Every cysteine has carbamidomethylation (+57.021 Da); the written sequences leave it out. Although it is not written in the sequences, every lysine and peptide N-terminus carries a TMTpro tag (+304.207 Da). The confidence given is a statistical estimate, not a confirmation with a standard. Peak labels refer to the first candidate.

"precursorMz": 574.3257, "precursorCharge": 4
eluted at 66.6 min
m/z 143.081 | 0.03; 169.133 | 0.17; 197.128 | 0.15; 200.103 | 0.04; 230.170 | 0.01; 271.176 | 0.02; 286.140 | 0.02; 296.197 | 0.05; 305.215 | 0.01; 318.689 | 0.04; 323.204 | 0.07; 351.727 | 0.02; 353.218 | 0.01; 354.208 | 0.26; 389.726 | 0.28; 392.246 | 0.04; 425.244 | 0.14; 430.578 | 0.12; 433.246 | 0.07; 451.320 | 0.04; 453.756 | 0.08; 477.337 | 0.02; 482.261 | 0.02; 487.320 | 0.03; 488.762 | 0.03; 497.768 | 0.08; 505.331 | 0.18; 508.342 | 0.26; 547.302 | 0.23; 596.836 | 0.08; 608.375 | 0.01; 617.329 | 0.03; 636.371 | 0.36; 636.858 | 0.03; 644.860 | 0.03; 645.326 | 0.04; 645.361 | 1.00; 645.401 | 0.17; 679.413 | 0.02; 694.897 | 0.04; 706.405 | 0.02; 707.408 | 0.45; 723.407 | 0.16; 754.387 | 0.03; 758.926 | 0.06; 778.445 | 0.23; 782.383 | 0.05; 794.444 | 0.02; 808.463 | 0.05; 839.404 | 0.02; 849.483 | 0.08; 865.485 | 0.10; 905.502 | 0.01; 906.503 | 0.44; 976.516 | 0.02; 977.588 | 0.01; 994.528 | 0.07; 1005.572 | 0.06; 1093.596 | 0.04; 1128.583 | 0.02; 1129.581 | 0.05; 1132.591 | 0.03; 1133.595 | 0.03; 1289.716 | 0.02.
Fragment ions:
  451.320 y1 +K
  508.342 y2 +G
  645.401 y3 +H
  323.204 y3++
  808.463 y4 +Y
  865.485 y5 +G
  433.246 y5++
  994.528 y6 +E
  497.768 y6++
  1093.596 y7 +V
  547.302 y7++
  596.836 y8++ +V
  1289.716 y9 +P
  645.361 y9++
  430.578 y9+++
  694.897 y10++ +V
  723.407 y11++ +G
  758.926 y12++ +A
  794.444 y13++ +A
  392.246 b1 +S
  505.331 b2 +I
  636.371 b3 +M
  707.408 b4 +A
  778.445 b5 +A
  849.483 b6 +A
  906.503 b7 +G
  1005.572 b8 +V
  976.516 y6-H2O
  488.762 y6-H2O++
  487.320 b2-H2O
  477.337 a2
  608.375 a3
  679.413 a4
  143.081 AA internal
  169.133 VP-CO internal
  197.128 VP internal
  200.103 AAG internal
  286.140 VEG internal
  296.197 VPV internal
  353.218 GVPV internal
  482.261 PVVEG internal
  645.326 PVVEGY internal
  305.215 whole tag
Rank 1: SIMAAAGVPVVEGYHGK (99%)
PTMs: only the fixed ones; Chemical formula: C91[13C]14H170N22[15N]4O28S; Calculated monoisotopic mass: 2293.2750 Da; Mass error: -0.6 ppm; Bond coverage: 16 of 16; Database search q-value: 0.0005; From protein: Methylcrotonoyl-CoA carboxylase subunit alpha, mitochondrial (Mccc1, Q99MR8); Position in protein: 164-180; Species: Mus musculus; Measured neutral mass: 2293.274 Da; Residues the ladder does not order: none

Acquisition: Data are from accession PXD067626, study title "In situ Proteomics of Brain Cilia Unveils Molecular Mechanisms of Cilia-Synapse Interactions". Taxonomy: Mus musculus. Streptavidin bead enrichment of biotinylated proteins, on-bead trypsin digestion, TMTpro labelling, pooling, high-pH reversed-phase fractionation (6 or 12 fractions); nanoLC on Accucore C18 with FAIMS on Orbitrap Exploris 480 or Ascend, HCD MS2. Sample conditions: extract: streptavidin-enriched biotinylated proteins; fraction: fraction 9. For digestion, trypsin was used. Peptides were fragmented with HCD.